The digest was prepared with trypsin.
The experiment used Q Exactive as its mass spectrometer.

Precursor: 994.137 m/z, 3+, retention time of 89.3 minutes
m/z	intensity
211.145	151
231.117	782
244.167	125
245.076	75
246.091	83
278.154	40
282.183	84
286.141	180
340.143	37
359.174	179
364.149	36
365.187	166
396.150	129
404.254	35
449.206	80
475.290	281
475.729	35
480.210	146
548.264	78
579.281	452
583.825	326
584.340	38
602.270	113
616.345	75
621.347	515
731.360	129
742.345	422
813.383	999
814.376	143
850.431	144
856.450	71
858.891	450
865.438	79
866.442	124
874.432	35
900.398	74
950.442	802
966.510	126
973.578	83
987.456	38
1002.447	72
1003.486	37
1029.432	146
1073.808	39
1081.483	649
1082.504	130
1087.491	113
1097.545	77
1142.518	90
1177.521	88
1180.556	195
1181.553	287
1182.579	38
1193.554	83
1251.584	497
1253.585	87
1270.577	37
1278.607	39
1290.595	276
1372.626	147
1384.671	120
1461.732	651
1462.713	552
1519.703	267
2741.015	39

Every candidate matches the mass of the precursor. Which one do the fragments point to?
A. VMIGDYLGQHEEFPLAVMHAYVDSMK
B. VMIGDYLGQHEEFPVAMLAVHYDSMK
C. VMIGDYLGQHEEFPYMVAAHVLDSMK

Which one? A, VMIGDYLGQHEEFPLAVMHAYVDSMK. Matched b and y fragment ions: 17 for A, 11 for B and 9 for C.

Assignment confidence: 99%
Ion assignments: 211.145: internal-PL, 231.117: b2, 278.154: y2, 282.183: internal-PLA, 286.141: internal-IGD, 340.143: internal-MHA, 365.187: y3, 396.150: internal-HEE, 449.206: internal-IGDY, 475.729: y8^2+, 480.210: y4, 579.281: y5, 731.360: y13^2+, 742.345: y6, 813.383: y7, 950.442: y8, 1081.483: y9, 1180.556: y10, 1251.584: y11, 1290.595: y22^2+, 1372.626: b12, 1461.732: y13, 1519.703: b13